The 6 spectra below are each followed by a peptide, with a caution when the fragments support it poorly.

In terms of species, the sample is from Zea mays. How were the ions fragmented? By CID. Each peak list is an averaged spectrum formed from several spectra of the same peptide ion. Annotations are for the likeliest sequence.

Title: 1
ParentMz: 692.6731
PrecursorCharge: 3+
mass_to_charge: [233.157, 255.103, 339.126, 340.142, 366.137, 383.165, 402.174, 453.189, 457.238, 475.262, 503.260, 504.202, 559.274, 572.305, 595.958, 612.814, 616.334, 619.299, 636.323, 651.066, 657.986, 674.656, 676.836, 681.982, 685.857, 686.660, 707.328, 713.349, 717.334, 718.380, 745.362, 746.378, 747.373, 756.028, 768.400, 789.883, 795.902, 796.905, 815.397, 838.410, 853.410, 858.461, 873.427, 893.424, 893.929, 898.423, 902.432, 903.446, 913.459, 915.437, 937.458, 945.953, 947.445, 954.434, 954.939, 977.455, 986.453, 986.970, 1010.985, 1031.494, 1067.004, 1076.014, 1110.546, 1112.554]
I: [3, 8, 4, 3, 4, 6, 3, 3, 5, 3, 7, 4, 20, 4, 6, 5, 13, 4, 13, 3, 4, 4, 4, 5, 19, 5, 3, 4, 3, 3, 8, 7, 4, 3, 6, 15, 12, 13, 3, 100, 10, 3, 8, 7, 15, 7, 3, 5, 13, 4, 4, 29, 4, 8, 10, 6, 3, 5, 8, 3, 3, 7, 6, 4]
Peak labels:
y8+	1110.546
y10++	676.836
y12++	789.883
y13++	838.410
y14++	902.432
y15++	945.953
y14-NH3++	893.929
b3-H2O+	255.103
b4-H2O+	383.165
b13-H2O++	707.328
precursor-H2O+++	686.660
int PPEE	453.189
Proposed sequence: NASQPPEEITHNIHFWR
Confidence: 0.90
Formula: C93H134N28O27 | Calculated mass: 2074.9973 Da

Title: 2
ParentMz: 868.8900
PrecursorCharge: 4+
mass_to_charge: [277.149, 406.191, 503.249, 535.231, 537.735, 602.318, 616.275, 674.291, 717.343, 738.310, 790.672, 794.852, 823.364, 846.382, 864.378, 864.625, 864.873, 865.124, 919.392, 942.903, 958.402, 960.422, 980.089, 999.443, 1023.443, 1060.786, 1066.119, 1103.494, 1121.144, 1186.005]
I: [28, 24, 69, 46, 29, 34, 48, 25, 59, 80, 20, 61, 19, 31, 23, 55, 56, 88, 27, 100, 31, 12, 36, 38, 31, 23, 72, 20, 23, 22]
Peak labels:
y5+	503.249
y6+	602.318
y7+	717.343
y8+	846.382
y9+	960.422
y10++	537.735
y18++	942.903
y19++	999.443
y22+++	790.672
y27+++	980.089
y29+++	1066.119
b2+	277.149
b3+	406.191
b4+	535.231
b9+	1103.494
b10++	616.275
b12++	738.310
b13++	794.852
b14++	823.364
b24+++	919.392
precursor-H2O++++	864.378
precursor-NH3++++	864.625
precursor-NH3++++ M+1	864.873
precursor-NH3++++ M+2	865.124
Proposed sequence: LYEEPKDPMQDELGNQGHVSMNNEDVGGQNK
Confidence: 0.90
Formula: C143H222N42O55S2 | Calculated mass: 3471.5307 Da

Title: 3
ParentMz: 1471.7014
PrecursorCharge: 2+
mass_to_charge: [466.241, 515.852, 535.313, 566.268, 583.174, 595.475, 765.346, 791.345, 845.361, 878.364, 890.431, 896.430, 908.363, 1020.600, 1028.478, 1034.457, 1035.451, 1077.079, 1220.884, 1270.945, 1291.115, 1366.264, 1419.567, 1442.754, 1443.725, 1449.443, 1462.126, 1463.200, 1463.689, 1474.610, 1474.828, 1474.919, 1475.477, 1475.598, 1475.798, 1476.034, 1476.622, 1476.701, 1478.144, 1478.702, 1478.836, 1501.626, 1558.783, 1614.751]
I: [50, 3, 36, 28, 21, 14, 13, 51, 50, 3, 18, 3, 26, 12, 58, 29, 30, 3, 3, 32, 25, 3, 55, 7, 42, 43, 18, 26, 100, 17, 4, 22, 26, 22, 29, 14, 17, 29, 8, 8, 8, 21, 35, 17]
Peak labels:
y7+	890.431
y13+	1442.754
b8+	765.346
Proposed sequence: PAHLDGSSPGDFGFDPLGLATVPENFER
Confidence: 0.60
Alternative assignments: something else 0.40

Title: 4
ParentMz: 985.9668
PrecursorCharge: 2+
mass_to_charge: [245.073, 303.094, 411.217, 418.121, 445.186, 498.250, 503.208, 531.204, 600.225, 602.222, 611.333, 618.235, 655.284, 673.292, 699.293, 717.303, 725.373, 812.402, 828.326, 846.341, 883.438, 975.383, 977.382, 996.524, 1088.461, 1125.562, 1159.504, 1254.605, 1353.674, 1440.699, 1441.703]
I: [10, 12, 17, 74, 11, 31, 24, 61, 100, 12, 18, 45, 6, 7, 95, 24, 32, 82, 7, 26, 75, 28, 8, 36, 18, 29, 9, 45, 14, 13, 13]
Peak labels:
y3+	411.217
y4+	498.250
y5+	611.333
y6+	725.373
y7+	812.402
y8+	883.438
y9+	996.524
y10+	1125.562
y11+	1254.605
y12+	1353.674
y13+	1440.699
b2+	303.094
b3+	418.121
b4+	531.204
b5+	618.235
b6+	717.303
b7+	846.341
b8+	975.383
b9+	1088.461
b10+	1159.504
b5-H2O+	600.225
b6-H2O+	699.293
b7-H2O+	828.326
a4+	503.208
int ED	245.073
int EDLS	445.186
y13+ M+1	1441.703
Proposed sequence: [Acetyl]-MEDLSVEELASNLSTYK
Confidence: 0.99
Formula: C84H135N19O33S | Calculated mass: 1969.9190 Da

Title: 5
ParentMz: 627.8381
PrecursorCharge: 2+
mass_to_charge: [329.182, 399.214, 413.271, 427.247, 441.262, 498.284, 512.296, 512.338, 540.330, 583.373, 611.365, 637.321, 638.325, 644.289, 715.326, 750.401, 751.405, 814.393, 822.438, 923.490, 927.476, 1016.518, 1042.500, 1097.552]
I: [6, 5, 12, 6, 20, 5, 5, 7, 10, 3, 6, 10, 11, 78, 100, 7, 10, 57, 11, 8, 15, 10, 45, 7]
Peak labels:
y6+	644.289
y7+	715.326
y8+	814.393
y9+	927.476
y10+	1042.500
b4+	441.262
b5+	540.330
b6+	611.365
a4+	413.271
a5+	512.338
a6+	583.373
int DLVA	399.214
int VDLV	427.247
Proposed sequence: LVDLVAPEEGGR
Confidence: 0.90
Formula: C54H91N15O19 | Calculated mass: 1253.6616 Da

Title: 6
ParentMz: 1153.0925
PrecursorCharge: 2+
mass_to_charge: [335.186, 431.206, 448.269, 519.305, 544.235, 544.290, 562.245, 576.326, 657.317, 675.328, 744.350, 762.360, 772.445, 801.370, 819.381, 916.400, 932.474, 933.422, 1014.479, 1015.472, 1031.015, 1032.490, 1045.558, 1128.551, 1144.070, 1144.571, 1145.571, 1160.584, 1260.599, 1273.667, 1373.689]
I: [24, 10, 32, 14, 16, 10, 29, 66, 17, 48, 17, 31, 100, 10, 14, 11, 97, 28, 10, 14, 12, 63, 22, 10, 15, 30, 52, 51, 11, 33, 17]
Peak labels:
y3+	335.186
y4+	448.269
y5+	519.305
y6+	576.326
y8+	772.445
y9+	932.474
y10+	1045.558
y11+	1160.584
y12+	1273.667
y20++	1031.015
b5+	562.245
b6+	675.328
b7+	762.360
b8+	819.381
b9+	933.422
b10+	1032.490
b11+	1145.571
b12+	1260.599
b13+	1373.689
b5-H2O+	544.235
b6-H2O+	657.317
b7-H2O+	744.350
b8-H2O+	801.370
b9-NH3+	916.400
b10-H2O+	1014.479
b10-NH3+	1015.472
b11-NH3+	1128.551
precursor-H2O++	1144.070
precursor-NH3++	1144.571
int TSEL	431.206
Proposed sequence: LMTSELSGNVIDIC[Carbamidomethyl]PVGALTSK
Confidence: 0.99
Formula: C98H169N25O34S2 | Calculated mass: 2304.1705 Da